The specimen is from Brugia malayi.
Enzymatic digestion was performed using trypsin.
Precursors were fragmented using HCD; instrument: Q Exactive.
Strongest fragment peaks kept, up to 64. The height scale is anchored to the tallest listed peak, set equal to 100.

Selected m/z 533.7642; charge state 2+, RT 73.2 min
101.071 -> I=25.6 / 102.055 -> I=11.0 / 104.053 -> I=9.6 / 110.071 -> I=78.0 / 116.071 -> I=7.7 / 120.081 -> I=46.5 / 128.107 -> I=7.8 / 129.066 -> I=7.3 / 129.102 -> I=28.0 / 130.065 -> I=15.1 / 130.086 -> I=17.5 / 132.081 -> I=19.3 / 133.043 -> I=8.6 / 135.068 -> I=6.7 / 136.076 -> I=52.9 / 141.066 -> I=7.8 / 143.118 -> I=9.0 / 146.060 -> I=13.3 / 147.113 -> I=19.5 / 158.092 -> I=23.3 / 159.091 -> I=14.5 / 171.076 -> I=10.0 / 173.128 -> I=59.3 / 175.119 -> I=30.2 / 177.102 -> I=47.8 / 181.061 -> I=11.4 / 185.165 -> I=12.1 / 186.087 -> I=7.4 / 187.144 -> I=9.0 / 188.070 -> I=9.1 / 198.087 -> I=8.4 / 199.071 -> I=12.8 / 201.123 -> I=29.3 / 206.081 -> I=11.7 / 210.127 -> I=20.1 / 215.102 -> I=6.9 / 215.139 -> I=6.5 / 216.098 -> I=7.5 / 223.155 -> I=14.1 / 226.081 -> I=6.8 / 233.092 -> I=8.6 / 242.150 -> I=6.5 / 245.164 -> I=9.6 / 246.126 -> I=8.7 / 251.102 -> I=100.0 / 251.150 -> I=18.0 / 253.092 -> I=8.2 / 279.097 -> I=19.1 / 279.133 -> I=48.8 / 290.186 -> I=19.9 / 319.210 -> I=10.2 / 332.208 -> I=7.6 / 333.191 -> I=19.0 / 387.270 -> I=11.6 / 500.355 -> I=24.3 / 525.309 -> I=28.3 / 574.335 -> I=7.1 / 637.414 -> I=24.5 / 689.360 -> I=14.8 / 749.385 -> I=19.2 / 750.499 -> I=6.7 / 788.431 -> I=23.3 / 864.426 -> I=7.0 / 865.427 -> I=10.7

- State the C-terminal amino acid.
  Lysine, symbol K.

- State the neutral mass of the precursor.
  With 1.00728 as the proton mass, (m/z − 1.00728) × 2 = 1065.514 Da.

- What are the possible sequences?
  DYVDLQWK - 98%

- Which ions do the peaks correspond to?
  147.113  y1 +K
333.191  y2 +W
574.335  y4 +LQ
689.360  y5 +D
788.431  y6 +V
279.097  b2 +DY
129.102  y1-H2O
130.086  y1-NH3
251.102  a2
101.071  Imm-Q
136.076  Imm-Y
159.091  Imm-W

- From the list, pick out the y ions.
  y1, y2, y4, y5 and y6.

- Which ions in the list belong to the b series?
  b2.